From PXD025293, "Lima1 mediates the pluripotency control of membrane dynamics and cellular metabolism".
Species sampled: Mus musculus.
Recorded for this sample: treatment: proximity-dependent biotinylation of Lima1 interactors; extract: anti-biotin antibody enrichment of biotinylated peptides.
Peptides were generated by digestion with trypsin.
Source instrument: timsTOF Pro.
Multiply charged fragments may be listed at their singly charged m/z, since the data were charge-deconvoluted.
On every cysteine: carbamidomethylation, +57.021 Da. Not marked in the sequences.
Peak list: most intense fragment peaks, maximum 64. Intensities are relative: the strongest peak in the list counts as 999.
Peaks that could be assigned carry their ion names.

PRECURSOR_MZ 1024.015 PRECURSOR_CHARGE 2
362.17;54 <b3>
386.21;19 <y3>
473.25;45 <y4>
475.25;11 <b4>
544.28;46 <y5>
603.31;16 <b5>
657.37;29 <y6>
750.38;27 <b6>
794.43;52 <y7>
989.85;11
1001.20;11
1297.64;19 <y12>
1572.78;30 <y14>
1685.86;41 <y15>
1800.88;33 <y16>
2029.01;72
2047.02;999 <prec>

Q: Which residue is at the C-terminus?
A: Arginine (R)

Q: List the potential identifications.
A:
- VFDLQFSTDSIHLASPNR (very high)

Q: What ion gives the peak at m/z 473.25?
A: Peak at m/z 473.25, assigned y4: the last 4 residues (SPNR), charge 1+.

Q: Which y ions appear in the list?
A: y3, y4, y5, y6, y7, y12, y14, y15 and y16.